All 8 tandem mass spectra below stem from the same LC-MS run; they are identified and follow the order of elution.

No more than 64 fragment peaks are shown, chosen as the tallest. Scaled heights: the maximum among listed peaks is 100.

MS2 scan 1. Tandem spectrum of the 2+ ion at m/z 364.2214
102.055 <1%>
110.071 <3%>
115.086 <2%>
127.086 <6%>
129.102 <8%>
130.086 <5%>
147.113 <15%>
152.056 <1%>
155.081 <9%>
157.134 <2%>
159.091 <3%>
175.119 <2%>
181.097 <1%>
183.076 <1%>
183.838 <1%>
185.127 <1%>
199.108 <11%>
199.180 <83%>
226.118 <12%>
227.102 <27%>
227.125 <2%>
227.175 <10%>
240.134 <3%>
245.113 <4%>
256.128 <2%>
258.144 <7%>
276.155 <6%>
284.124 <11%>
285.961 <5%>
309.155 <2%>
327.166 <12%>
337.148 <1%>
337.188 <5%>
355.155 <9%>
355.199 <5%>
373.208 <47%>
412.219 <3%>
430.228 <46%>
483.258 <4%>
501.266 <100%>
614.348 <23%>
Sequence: LIAGPEK [confident]
Interpreted peaks: 147.11 = y1, 276.16 = y2, 373.21 = y3, 430.23 = y4, 501.27 = y5, 614.35 = y6, 227.18 = b2, 129.10 = y1-18, 130.09 = y1-17, 258.14 = y2-18, 355.20 = y3-18, 412.22 = y4-18, 483.26 = y5-18, 199.18 = a2, 127.09 = int. GP-28, 155.08 = int. GP, 157.13 = int. IA-28, 185.13 = int. IA, 199.11 = int. PE-28, 226.12 = int. AGP, 227.10 = int. PE, 284.12 = int. GPE, 102.06 = imm. E

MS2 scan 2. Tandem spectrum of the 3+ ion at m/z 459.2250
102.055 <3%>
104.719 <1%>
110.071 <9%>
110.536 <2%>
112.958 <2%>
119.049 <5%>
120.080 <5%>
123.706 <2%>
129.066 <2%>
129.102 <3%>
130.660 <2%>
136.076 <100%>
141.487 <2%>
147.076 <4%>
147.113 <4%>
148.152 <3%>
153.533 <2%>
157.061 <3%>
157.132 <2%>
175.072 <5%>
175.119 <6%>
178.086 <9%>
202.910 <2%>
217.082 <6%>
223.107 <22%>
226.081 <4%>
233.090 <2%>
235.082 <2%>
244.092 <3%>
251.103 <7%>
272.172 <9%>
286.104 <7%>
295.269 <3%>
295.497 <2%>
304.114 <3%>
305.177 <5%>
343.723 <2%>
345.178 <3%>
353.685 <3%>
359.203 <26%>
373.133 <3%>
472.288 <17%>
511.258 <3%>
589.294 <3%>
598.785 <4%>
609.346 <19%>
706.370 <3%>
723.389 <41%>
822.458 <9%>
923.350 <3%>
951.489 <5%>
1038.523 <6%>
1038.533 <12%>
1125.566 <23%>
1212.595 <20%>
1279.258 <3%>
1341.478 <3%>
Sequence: YSSSEVNHLSPR [confident]
Interpreted peaks: 175.12 = y1, 272.17 = y2, 359.20 = y3, 472.29 = y4, 609.35 = y5, 305.18 = y5^2, 723.39 = y6, 822.46 = y7, 1038.53 = y9, 1125.57 = y10, 1212.60 = y11, 251.10 = b2, 353.69 = y6-17^2, 511.26 = y9-17^2, 233.09 = b2-18, 223.11 = a2, 147.08 = int. SS-28, 157.06 = int. SS-18, 175.07 = int. SS, 217.08 = int. SE, 286.10 = int. SSE-18, 304.11 = int. SSE, 102.06 = imm. E, 110.07 = imm. H, 136.08 = imm. Y

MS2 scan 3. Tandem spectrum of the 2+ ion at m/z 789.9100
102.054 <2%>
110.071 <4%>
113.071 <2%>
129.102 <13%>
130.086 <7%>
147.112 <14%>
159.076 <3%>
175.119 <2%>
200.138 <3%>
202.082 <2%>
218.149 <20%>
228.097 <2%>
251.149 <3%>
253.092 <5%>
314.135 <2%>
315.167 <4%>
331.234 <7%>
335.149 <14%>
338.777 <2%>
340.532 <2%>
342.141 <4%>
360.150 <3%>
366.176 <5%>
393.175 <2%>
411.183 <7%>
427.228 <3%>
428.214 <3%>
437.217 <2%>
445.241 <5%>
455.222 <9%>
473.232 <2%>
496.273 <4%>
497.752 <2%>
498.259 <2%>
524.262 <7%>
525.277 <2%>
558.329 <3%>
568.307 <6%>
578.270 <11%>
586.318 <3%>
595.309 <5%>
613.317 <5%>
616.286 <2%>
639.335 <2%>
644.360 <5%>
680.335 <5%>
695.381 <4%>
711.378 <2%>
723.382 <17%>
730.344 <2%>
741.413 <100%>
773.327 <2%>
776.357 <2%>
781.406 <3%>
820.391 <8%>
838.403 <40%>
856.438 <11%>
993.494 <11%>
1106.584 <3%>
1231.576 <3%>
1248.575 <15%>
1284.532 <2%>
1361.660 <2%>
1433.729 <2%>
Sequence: GTSGGLLHDPPSEIAK [confident]
Interpreted peaks: 147.11 = y1, 218.15 = y2, 331.23 = y3, 644.36 = y6, 741.41 = y7, 856.44 = y8, 993.49 = y9, 1106.58 = y10, 159.08 = b2, 360.15 = b5, 473.23 = b6, 586.32 = b7, 723.38 = b8, 838.40 = b9, 1248.58 = b13, 1361.66 = b14, 129.10 = y1-18, 130.09 = y1-17, 200.14 = y2-18, 228.10 = b3-18, 342.14 = b5-18, 455.22 = b6-18, 568.31 = b7-18, 820.39 = b9-18, 445.24 = a6, 695.38 = a8, 202.08 = int. SGG, 251.15 = int. LH, 253.09 = int. HD, 314.14 = int. PSE, 315.17 = int. SGGL, 366.18 = int. LHD, 411.18 = int. PPSE, 595.31 = int. PPSEIA, 102.05 = imm. E, 110.07 = imm. H

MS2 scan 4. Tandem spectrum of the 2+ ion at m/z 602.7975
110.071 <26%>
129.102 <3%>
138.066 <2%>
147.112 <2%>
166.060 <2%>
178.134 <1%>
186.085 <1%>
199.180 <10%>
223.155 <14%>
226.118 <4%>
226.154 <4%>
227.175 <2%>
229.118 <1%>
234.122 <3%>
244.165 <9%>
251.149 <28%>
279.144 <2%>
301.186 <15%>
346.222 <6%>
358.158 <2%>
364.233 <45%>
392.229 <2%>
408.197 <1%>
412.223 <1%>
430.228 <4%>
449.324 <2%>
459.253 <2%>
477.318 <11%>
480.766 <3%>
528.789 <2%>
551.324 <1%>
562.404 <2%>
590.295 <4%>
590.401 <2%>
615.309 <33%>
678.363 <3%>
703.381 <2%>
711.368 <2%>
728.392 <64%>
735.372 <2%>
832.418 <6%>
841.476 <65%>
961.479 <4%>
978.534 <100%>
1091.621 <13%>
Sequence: GSVEEIMSQPK [probable]
Interpreted peaks: 147.11 = y1, 244.17 = y2, 459.25 = y4, 590.30 = y5, 703.38 = y6, 832.42 = y7, 961.48 = y8, 615.31 = b6, 129.10 = y1-18, 226.15 = y2-18, 408.20 = y7-17^2, 226.12 = b3-18

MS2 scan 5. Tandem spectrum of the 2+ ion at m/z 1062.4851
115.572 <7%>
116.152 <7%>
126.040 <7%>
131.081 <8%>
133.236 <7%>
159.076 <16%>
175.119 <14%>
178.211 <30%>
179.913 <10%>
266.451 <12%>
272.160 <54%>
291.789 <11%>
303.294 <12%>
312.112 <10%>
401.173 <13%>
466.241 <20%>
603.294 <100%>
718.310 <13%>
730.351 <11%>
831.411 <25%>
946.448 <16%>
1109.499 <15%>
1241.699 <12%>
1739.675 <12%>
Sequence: SALLDGDTQNYDLDHGFSR [probable]
Interpreted peaks: 175.12 = y1, 466.24 = y4, 603.29 = y5, 831.41 = y7, 1109.50 = y9, 159.08 = b2, 272.16 = b3, 718.31 = y12-17^2, 131.08 = a2

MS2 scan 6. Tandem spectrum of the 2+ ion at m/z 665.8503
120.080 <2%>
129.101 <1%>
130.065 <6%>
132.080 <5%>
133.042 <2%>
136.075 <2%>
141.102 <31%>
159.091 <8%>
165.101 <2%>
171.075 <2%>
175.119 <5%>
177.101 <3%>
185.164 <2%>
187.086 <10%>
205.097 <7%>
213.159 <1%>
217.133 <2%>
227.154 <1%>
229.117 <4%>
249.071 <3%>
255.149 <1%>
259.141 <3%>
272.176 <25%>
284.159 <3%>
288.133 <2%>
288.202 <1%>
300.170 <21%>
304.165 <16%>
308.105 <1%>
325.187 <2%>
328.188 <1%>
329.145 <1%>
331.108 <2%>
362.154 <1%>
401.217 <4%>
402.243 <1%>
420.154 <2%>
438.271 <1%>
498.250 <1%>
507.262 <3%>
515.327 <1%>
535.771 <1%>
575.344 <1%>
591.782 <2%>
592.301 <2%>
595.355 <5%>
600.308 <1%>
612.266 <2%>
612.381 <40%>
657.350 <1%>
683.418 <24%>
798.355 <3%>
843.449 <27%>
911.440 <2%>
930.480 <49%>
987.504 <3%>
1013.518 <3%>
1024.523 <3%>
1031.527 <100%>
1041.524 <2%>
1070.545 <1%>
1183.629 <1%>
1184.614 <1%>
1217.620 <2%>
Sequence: LWTSC[+57.0215]APLNIR [confident]
Interpreted peaks: 175.12 = y1, 288.20 = y2, 402.24 = y3, 515.33 = y4, 612.38 = y5, 683.42 = y6, 843.45 = y7, 930.48 = y8, 1031.53 = y9, 300.17 = b2, 401.22 = b3, 595.36 = y5-17, 1013.52 = y9-18, 507.26 = y9-18^2, 600.31 = y10-18^2, 798.36 = b7-18, 911.44 = b8-18, 272.18 = a2, 288.13 = int. WT, 325.19 = int. PLN, 420.15 = int. TSC[+57.0215]A, 438.27 = int. PLNI, 133.04 = imm. C(cam), 159.09 = imm. W

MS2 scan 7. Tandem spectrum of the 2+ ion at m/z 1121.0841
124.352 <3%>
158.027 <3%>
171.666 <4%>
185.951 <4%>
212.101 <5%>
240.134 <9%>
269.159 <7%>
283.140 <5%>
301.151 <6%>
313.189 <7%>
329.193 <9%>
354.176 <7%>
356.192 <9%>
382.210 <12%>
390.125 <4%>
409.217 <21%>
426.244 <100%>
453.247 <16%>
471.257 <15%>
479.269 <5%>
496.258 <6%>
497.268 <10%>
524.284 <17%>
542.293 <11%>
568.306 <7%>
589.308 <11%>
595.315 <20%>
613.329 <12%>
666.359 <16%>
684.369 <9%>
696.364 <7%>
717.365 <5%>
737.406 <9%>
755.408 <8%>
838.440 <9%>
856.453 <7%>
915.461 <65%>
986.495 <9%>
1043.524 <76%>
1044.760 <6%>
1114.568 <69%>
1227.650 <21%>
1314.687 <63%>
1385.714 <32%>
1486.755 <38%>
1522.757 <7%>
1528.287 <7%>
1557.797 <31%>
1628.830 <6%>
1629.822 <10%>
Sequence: GTVAAAAAAATASIAGAPTQYPPGR [confident]
Interpreted peaks: 329.19 = y3, 426.24 = y4, 589.31 = y5, 717.37 = y6, 915.46 = y8, 986.50 = y9, 1043.52 = y10, 1114.57 = y11, 1227.65 = y12, 1314.69 = y13, 1385.71 = y14, 1486.76 = y15, 1557.80 = y16, 1628.83 = y17, 471.26 = b6, 542.29 = b7, 613.33 = b8, 684.37 = b9, 755.41 = b10, 856.45 = b11, 409.22 = y4-17, 240.13 = b3-18, 382.21 = b5-18, 453.25 = b6-18, 524.28 = b7-18, 595.32 = b8-18, 666.36 = b9-18, 737.41 = b10-18, 838.44 = b11-18, 313.19 = int. VAAA, 1629.82 = y17 iso1

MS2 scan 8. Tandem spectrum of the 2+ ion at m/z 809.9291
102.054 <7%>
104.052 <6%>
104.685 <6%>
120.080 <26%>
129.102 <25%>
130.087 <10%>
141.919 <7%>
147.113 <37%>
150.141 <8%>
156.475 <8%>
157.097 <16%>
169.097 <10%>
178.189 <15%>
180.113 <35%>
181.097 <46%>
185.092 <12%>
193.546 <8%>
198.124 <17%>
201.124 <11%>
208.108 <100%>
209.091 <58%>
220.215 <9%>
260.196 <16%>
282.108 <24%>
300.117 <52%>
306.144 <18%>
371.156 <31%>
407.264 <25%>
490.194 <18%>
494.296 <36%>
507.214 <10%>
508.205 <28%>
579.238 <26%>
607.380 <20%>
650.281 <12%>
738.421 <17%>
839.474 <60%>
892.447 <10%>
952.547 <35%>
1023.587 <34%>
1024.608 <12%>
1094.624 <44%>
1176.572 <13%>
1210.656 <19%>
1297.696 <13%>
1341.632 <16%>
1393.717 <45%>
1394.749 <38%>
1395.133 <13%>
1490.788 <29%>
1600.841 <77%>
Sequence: QPPSDAALTMLSFIK [confident]
Interpreted peaks: 147.11 = y1, 260.20 = y2, 407.26 = y3, 494.30 = y4, 607.38 = y5, 738.42 = y6, 839.47 = y7, 952.55 = y8, 1023.59 = y9, 1094.62 = y10, 1490.79 = y14, 129.10 = y1-18, 130.09 = y1-17, 208.11 = b2-18, 209.09 = b2-17, 306.14 = b3-17, 507.21 = b5-18, 508.21 = b5-17, 579.24 = b6-17, 650.28 = b7-17, 198.12 = a2, 157.10 = int. PS-28, 185.09 = int. PS, 201.12 = int. LS, 282.11 = int. PSD-18, 300.12 = int. PSD, 371.16 = int. PSDA, 104.05 = imm. M, 120.08 = imm. F

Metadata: Protein digestion was performed with trypsin. The mass spectrometer used for acquisition was Orbitrap Fusion Lumos.